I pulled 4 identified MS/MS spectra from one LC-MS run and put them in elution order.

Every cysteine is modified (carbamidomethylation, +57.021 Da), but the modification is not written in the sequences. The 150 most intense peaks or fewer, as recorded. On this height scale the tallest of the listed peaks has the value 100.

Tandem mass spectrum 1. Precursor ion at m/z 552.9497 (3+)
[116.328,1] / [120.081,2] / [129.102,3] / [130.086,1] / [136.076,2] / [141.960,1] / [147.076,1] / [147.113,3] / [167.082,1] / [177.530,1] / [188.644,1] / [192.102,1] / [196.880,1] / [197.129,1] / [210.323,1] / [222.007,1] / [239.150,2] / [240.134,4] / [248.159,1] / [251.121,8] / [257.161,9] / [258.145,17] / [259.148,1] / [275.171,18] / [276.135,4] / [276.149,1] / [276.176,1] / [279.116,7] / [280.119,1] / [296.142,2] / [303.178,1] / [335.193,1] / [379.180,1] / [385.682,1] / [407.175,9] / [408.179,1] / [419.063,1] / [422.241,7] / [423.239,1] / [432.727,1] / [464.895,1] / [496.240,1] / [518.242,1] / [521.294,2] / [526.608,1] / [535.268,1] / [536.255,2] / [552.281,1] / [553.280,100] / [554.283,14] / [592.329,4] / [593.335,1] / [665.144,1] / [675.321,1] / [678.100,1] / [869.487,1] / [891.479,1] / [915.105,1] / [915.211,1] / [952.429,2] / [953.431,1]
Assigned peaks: y1 147.113, y2 248.159, y3 335.193, y5 521.294, y6 592.329, b7 675.321, b9 952.429, y1-H2O 129.102, y1-NH3 130.086, immonium Y 136.076, y6 isotope 593.335, b9 isotope 953.431
Peptide matches:
#1 (-17.03)-QALGNHAYNIAVSSTK - 0.90
PTMs: cyclisation to pyroglutamate on the N-terminus | Formula: C72H113N21O24 | Error: +0.3 ppm

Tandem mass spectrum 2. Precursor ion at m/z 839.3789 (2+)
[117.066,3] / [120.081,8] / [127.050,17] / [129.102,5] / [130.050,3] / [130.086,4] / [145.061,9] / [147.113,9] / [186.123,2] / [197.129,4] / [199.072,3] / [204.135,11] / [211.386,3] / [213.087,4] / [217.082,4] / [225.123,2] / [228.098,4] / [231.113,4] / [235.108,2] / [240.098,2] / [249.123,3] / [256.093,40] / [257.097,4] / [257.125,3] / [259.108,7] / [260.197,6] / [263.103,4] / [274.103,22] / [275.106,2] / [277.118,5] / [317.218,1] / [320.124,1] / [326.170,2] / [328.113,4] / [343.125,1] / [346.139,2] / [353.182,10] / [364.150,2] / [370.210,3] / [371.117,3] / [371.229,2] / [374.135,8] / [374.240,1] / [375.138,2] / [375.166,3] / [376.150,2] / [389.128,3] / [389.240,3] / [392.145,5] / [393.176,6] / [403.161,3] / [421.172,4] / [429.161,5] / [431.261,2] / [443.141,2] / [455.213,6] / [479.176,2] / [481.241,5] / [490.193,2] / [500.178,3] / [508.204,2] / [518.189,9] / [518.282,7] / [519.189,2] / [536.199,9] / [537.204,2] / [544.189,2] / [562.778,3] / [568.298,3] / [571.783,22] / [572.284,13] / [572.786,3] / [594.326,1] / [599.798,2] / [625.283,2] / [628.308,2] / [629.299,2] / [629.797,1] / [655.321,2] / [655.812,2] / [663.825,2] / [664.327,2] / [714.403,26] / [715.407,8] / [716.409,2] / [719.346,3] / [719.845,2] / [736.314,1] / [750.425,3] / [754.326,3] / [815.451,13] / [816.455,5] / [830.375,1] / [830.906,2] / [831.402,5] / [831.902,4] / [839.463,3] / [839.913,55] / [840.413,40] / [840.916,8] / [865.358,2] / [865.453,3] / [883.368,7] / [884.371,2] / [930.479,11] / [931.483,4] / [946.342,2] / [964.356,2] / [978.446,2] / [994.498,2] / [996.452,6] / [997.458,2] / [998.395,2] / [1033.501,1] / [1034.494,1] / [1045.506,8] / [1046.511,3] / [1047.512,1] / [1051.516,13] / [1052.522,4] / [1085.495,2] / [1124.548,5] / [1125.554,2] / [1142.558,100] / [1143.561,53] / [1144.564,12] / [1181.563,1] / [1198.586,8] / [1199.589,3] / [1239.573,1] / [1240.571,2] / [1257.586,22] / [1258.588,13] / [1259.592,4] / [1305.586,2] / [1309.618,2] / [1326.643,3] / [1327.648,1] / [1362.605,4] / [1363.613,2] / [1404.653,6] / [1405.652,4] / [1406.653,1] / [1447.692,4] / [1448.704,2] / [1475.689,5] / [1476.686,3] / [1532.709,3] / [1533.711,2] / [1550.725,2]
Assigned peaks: y1 147.113, y2 260.197, y3 389.240, y4 518.282, y6 714.403, y7 815.451, y8 930.479, y9 1045.506, y10 1142.558, y10++ 571.783, y11 1257.586, y11++ 629.299, y12 1404.653, b2 145.061, b3 274.103, b4 421.172, b5 536.199, b9 964.356, y1-H2O 129.102, y1-NH3 130.086, y3-H2O 371.229, y10-H2O 1124.548, y10-H2O++ 562.778, y11-H2O 1239.573, b2-H2O 127.050, b3-H2O 256.093, b4-H2O 403.161, b5-H2O 518.189, b9-H2O 946.342, a2 117.066, a4 393.176, a5 508.204, p-H2O++ 830.375, int. PV 197.129, int. SE-H2O 199.072, int. DP 213.087, int. SE 217.082, int. FD-CO 235.108, int. EF-CO 249.123, int. EF-H2O 259.108, int. FD 263.103, int. EF 277.118, int. PVE 326.170, int. DPD 328.113, int. SEF-H2O 346.139, int. SEF 364.150, int. EFD-H2O 374.135, int. EFD 392.145, int. PDDT 429.161, int. DPDD 443.141, int. PVEE 455.213, int. SEFD 479.176, int. PVEEI 568.298, int. PDDTPV 625.283, immonium F 120.081, b3-H2O isotope 257.097, b3 isotope 275.106, int. EFD-H2O isotope 375.138, b5-H2O isotope 519.189, b5 isotope 537.204, y10++ isotope 572.284, y10++ 2nd isotope 572.786, y11++ isotope 629.797, y6 isotope 715.407, y6 2nd isotope 716.409, y7 isotope 816.455, y8 isotope 931.483, y9 isotope 1046.511, y9 2nd isotope 1047.512, y10-H2O isotope 1125.554, y10 isotope 1143.561, y10 2nd isotope 1144.564, y11-H2O isotope 1240.571, y11 isotope 1258.588, y11 2nd isotope 1259.592, y12 isotope 1405.652, y12 2nd isotope 1406.653
Peptide matches:
#1 GSEFDPDDTPVEEIK - 0.99
PTMs: none | Formula: C72H108N16O30 | Error: +0.9 ppm

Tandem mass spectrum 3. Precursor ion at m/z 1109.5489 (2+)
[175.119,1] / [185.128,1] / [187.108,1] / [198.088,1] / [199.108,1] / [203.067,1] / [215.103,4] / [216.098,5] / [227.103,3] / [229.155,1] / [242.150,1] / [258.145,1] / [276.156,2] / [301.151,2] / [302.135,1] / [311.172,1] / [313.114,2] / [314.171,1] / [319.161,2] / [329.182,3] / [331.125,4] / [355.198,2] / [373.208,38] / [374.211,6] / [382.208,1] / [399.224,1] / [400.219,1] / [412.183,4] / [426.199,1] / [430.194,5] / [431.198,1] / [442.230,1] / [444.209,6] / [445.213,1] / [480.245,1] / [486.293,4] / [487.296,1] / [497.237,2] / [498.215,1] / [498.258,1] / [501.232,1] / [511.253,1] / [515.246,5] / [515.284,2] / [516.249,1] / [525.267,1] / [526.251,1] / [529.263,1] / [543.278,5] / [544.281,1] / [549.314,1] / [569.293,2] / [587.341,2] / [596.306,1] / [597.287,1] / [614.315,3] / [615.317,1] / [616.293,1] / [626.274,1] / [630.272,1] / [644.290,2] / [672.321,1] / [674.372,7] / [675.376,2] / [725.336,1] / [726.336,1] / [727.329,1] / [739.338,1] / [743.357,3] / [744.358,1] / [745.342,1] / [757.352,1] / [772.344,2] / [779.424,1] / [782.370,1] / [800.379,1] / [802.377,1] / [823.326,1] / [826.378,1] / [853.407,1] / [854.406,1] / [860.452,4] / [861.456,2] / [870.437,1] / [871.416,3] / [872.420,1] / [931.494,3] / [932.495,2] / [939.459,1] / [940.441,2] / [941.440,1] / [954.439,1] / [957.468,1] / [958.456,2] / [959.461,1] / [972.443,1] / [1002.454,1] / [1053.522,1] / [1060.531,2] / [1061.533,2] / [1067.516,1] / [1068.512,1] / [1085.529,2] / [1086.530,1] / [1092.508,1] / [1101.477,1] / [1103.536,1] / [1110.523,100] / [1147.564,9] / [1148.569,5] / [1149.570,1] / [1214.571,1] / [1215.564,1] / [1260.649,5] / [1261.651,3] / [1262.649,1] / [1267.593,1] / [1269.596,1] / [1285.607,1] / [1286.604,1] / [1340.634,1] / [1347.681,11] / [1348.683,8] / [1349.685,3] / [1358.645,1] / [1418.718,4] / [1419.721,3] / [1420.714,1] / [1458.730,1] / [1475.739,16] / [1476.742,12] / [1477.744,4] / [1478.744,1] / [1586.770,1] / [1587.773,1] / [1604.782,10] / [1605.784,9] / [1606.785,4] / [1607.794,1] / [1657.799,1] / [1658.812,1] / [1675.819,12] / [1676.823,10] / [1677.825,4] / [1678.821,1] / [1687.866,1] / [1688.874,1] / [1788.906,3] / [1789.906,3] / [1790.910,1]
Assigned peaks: y2 276.156, y3 373.208, y4 486.293, y5 587.341, y6 674.372, y7 860.452, y8 931.494, y9 1060.531, y10 1147.564, y11 1260.649, y12 1347.681, y13 1418.718, y14 1475.739, y15 1604.782, y16 1675.819, y17 1788.906, b2 215.103, b3 302.135, b4 430.194, b5 543.278, b6 614.315, b7 743.357, b8 800.379, b9 871.416, b10 958.456, b14 1358.645, y2-H2O 258.145, y3-H2O 355.198, y15-H2O 1586.770, y16-H2O 1657.799, b4-H2O 412.183, b5-H2O 525.267, b5-NH3 526.251, b6-H2O 596.306, b6-NH3 597.287, b7-NH3 726.336, b8-H2O 782.370, b9-H2O 853.407, b10-H2O 940.441, b11-H2O 1053.522, b13-H2O 1269.596, b14-H2O 1340.634, a2 187.108, a5 515.284, int. LA 185.128, int. SQ-H2O 198.088, int. PE-CO 199.108, int. DS 203.067, int. SQ 216.098, int. PE 227.103, int. QL 242.150, int. SQL-H2O 311.172, int. DSQ-H2O 313.114, int. LAE 314.171, int. SQL 329.182, int. DSQ 331.125, int. STIP 399.224, int. SQLA 400.219, int. QLAE 442.230, int. DSQL 444.209, y3 isotope 374.211, b4 isotope 431.198, int. DSQL isotope 445.213, y4 isotope 487.296, b5 isotope 544.281, b6 isotope 615.317, y6 isotope 675.376, b7 isotope 744.358, b9-H2O isotope 854.406, y7 isotope 861.456, b9 isotope 872.420, y8 isotope 932.495, b10-H2O isotope 941.440, b10 isotope 959.461, y9 isotope 1061.533, y10 isotope 1148.569, y10 2nd isotope 1149.570, y11 isotope 1261.651, y11 2nd isotope 1262.649, y12 isotope 1348.683, y12 2nd isotope 1349.685, y13 isotope 1419.721, y13 2nd isotope 1420.714, y14 isotope 1476.742, y14 2nd isotope 1477.744, y14 3rd isotope 1478.744, y15-H2O isotope 1587.773, y15 isotope 1605.784, y15 2nd isotope 1606.785, y15 3rd isotope 1607.794, y16-H2O isotope 1658.812, y16 isotope 1676.823, y16 2nd isotope 1677.825, y16 3rd isotope 1678.821, y17 isotope 1789.906, y17 2nd isotope 1790.910
Peptide matches:
#1 VDSQLAEGASLSEAWSTIPEK - 0.99
PTMs: none | Formula: C96H152N24O36 | Error: +1.4 ppm

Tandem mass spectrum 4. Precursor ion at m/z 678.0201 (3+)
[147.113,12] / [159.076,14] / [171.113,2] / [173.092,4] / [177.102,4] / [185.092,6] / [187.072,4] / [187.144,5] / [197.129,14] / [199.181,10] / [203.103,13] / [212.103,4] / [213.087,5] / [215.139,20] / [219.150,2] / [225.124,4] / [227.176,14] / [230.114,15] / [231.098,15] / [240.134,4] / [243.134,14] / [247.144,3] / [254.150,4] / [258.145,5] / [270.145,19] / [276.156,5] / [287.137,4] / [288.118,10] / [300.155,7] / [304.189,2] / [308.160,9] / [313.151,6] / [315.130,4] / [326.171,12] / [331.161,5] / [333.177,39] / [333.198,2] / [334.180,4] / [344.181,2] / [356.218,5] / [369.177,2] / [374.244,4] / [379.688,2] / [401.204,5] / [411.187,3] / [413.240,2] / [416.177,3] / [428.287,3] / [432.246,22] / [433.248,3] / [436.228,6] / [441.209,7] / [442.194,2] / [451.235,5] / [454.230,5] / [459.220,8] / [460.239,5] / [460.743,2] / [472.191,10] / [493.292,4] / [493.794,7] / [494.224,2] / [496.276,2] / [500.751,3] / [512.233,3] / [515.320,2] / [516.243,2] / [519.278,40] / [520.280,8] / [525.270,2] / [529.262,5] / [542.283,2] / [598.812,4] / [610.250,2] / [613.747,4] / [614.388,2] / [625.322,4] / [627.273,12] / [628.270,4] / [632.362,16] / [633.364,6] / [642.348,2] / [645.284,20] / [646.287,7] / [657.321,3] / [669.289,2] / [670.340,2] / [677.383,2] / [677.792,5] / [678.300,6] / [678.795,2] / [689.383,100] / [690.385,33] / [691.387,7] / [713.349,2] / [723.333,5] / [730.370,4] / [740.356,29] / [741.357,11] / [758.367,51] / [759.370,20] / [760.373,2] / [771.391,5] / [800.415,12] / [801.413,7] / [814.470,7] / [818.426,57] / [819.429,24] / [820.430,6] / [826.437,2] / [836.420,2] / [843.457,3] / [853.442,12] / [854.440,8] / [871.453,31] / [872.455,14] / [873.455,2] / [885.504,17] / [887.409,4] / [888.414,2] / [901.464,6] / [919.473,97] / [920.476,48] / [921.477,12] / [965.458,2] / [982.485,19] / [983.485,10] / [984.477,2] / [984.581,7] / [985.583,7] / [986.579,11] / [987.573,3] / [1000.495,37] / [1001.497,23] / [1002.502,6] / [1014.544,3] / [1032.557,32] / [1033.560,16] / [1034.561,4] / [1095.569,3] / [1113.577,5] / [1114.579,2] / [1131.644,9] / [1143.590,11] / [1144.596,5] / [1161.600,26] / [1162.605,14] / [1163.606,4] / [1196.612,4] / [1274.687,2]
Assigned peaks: y1 147.113, y2 276.156, y3 333.177, y4 432.246, y5 519.278, y6 632.362, y7 689.383, y8 818.426, y9 919.473, y9++ 460.239, y10 1032.557, y11 1161.600, y12 1274.687, b2 159.076, b3 230.114, b4 331.161, b5 459.220, b6 516.243, b7 645.284, b8 758.367, b9 871.453, b10 1000.495, b11 1113.577, y2-H2O 258.145, y8-H2O 800.415, y8-NH3++ 401.204, y9-H2O 901.464, y9-H2O++ 451.235, y10-H2O 1014.544, y11-H2O 1143.590, b3-H2O 212.103, b4-H2O 313.151, b5-H2O 441.209, b5-NH3 442.194, b7-H2O 627.273, b8-H2O 740.356, b9-H2O 853.442, b10-H2O 982.485, b11-H2O 1095.569, b12-H2O 1196.612, a8 730.370, a9 843.457, int. GL 171.113, int. AT 173.092, int. GE 187.072, int. IT-CO 187.144, int. IT-H2O 197.129, int. LI-CO 199.181, int. TE-CO 203.103, int. TE-H2O 213.087, int. IT 215.139, int. EL-H2O 225.124, int. LI 227.176, int. TE 231.098, int. EL 243.134, int. TQG 287.137, int. TEG 288.118, int. GEL 300.155, int. QGE 315.130, int. EIT-H2O 326.171, int. EIT 344.181, int. ELI 356.218, int. GELI 413.240, int. TQGE 416.177, y3 isotope 334.180, y4 isotope 433.248, y9++ isotope 460.743, y5 isotope 520.280, b7-H2O isotope 628.270, y6 isotope 633.364, b7 isotope 646.287, y7 isotope 690.385, y7 2nd isotope 691.387, b8-H2O isotope 741.357, b8 isotope 759.370, b8 2nd isotope 760.373, y8-H2O isotope 801.413, y8 isotope 819.429, y8 2nd isotope 820.430, b9-H2O isotope 854.440, b9 isotope 872.455, b9 2nd isotope 873.455, y9 isotope 920.476, y9 2nd isotope 921.477, b10-H2O isotope 983.485, b10 isotope 1001.497, b10 2nd isotope 1002.502, y10 isotope 1033.560, y10 2nd isotope 1034.561, b11 isotope 1114.579, y11-H2O isotope 1144.596, y11 isotope 1162.605, y11 2nd isotope 1163.606
Peptide matches:
#1 TGATQGELIEITEGLSVGEK - 0.99
PTMs: none | Formula: C86H146N22O34 | Error: +0.6 ppm

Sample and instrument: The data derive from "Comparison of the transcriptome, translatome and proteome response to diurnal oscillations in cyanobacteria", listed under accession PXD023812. Sample from Synechocystis sp. PCC 6803 substr. GT-I. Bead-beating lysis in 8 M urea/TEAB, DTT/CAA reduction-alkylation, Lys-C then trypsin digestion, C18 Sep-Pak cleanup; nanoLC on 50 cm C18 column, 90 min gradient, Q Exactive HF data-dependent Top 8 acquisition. Recorded for this sample: strain: PCC 6803 substrain GT-I; material: cells; medium: BG-11; setting: turbidostat photobioreactor, artificial day-night light regime, 7% CO2. The proteins had been digested by trypsin. Instrument: Q Exactive HF (fragmentation by HCD).